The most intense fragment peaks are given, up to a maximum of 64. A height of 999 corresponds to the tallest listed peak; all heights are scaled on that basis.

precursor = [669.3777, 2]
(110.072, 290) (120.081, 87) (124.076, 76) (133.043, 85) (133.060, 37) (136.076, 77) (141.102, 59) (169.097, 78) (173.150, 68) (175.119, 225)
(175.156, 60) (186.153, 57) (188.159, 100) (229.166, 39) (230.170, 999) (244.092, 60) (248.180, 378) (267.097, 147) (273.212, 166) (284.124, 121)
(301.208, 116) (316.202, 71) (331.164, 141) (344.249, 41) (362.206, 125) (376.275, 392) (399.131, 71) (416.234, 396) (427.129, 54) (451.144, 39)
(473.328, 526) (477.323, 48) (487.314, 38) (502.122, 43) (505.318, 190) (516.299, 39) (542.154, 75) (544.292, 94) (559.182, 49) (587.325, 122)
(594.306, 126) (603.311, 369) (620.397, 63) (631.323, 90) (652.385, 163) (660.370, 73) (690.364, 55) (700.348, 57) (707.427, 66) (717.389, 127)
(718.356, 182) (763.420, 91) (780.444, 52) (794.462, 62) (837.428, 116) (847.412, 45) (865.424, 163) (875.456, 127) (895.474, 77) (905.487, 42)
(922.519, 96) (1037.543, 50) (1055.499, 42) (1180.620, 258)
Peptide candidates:
1. [TMT6plex]-ADQSSFPK[TMT6plex] - almost certain
Chemical formula: C54[13C]8H98N12[15N]2O18
Calculated mass: 1336.7393 Da
Mass error: +1.2 ppm
Cleavages seen: 7 of 7
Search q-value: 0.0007
Species: Bos taurus
Order not fixed by the main ion series: none
Peak annotations:
- 120.081: imm F
- 230.170: tag ion
- 273.212: a1
- 301.208: b1
- 376.275: y1
- 416.234: b2
- 473.328: y2
- 516.299: a3
- 544.292: b3
- 620.397: y3
- 631.323: b4
- 660.370: precursor-H2O++
- 690.364: a5
- 700.348: b5-H2O
- 707.427: y4
- 718.356: b5
- 794.462: y5
- 837.428: a6
- 847.412: b6-H2O
- 865.424: b6
- 905.487: y6-NH3
- 922.519: y6
- 1037.543: y7

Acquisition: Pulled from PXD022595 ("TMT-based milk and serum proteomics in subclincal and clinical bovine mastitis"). Organism of origin: Bos taurus. Experimental condition: material: serum. Digest: trypsin. Note that the instrument was Q Exactive.